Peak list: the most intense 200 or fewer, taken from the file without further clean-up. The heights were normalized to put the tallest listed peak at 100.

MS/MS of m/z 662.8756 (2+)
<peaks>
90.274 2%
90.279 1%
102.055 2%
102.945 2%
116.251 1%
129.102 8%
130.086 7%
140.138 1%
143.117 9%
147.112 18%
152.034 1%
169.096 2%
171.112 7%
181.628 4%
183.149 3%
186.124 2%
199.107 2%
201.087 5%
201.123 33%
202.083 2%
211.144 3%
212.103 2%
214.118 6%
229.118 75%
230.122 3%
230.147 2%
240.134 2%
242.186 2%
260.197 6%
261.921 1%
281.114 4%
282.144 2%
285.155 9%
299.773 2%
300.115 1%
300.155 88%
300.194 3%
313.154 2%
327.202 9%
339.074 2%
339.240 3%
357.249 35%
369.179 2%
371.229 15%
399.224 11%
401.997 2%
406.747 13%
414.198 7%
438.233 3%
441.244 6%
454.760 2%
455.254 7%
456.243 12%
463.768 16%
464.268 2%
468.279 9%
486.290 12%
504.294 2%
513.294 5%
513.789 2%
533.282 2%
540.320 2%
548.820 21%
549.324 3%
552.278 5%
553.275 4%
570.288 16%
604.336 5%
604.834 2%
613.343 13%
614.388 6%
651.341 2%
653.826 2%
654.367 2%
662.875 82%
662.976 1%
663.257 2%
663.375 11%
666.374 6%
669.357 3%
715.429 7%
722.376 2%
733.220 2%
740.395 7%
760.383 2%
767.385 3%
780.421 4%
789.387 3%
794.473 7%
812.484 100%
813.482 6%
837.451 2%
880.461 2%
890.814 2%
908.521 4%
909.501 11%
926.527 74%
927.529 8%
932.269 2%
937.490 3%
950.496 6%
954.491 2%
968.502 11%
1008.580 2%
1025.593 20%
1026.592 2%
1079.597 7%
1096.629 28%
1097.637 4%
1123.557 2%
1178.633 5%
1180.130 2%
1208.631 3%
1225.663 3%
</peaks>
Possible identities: {"VEAVNPTKEPLK": 0.99}
Elemental formula: C59H101N15O19
Monoisotopic mass: 1323.7398 Da
Precursor error: -2.4 ppm
Bonds covered: 11 of 11
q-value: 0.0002
Observed mass: 1323.737 Da
Stretches of unproven order: none
Fragment matches: 102.055 immonium E, 129.102 y1-H2O, 130.086 y1-NH3, 143.117 int AV-CO, 147.112 y1, 171.112 int AV, 183.149 int PL-CO, 186.124 int VN-CO, 199.107 int PT, 201.087 int EA, 201.123 a2, 211.144 int PL, 212.103 int NP, 214.118 int VN, 229.118 b2, 230.122 b2 13C, 230.147 int TK, 242.186 y2-H2O, 260.197 y2, 282.144 b3-H2O, 285.155 int AVN, 300.155 b3, 327.202 int PTK, 339.240 y3-H2O, 357.249 y3, 371.229 a4, 399.224 b4, 406.747 y7++, 414.198 int EAVN, 441.244 int NPTK, 454.760 y8-H2O++, 455.254 y8-NH3++, 456.243 int PTKE, 463.768 y8++, 464.268 y8++ 13C, 468.279 y4-H2O, 486.290 y4, 504.294 y9-H2O++, 533.282 b10++, 548.820 y10++, 549.324 y10++ 13C, 604.336 y11-H2O++, 604.834 y11-H2O++ 13C, 613.343 y11++, 614.388 y5, 654.367 precursor-NH3++, 662.875 precursor++, 663.375 precursor++ 13C, 715.429 y6, 794.473 y7-H2O, 812.484 y7, 813.482 y7 13C, 908.521 y8-H2O, 909.501 y8-NH3, 926.527 y8, 927.529 y8 13C, 950.496 b9-H2O, 968.502 b9, 1008.580 y9-NH3, 1025.593 y9, 1026.592 y9 13C, 1079.597 y10-NH3, 1096.629 y10, 1097.637 y10 13C, 1178.633 b11, 1225.663 y11

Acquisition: The material is from Arabidopsis thaliana. Sample details: genotype: DCS3 overexpression (HA tag); treatment: immunoprecipitation bait DCS3 (HA tag). Digestion: trypsin. Fragmentation by HCD; spectra measured on Orbitrap Fusion.